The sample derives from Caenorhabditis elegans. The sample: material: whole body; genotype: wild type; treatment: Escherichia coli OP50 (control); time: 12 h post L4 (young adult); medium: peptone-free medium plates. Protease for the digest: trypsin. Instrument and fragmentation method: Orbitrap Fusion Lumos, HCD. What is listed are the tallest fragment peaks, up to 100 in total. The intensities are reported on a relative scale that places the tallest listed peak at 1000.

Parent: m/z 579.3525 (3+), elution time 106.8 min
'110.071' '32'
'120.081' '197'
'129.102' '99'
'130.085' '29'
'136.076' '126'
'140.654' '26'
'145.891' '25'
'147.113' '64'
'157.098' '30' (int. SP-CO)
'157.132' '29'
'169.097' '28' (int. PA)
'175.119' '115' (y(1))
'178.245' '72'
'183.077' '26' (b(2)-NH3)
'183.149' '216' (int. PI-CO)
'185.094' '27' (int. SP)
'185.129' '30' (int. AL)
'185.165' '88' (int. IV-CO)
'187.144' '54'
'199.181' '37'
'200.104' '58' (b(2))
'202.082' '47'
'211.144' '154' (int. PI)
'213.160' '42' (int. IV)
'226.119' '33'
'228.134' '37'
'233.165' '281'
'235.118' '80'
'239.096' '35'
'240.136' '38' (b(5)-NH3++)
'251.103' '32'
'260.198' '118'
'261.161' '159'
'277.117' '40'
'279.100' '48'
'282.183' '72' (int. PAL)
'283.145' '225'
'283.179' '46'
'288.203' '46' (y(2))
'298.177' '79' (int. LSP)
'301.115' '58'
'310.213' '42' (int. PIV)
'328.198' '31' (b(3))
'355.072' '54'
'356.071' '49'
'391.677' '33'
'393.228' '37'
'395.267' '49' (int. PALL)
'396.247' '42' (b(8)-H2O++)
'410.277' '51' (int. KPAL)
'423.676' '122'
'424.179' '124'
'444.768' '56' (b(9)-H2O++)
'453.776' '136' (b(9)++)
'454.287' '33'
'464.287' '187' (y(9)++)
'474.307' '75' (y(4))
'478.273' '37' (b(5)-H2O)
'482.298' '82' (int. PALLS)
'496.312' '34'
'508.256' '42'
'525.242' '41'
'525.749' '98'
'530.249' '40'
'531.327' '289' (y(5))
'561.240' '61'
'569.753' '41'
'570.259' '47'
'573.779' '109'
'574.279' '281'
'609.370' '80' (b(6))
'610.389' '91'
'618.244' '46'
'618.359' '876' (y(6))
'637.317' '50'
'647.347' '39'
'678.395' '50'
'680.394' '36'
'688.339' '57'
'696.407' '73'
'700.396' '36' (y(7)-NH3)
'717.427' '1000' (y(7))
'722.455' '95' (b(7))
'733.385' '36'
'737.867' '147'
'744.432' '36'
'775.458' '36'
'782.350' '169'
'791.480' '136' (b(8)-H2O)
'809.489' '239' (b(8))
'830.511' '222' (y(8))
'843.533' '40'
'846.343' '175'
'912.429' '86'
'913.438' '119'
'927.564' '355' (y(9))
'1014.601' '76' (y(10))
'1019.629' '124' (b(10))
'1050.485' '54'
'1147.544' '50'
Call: AQKPALLSPIVSGSVLR, probability 99%
Chemical formula: C78H138N22O22
Share of listed intensity explained: 53%
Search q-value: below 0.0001
From protein: SAP domain-containing ribonucleoprotein (ccar-1, A0A0S4XR43)
Position in protein: 324-340
Neutral mass: 1735.036 Da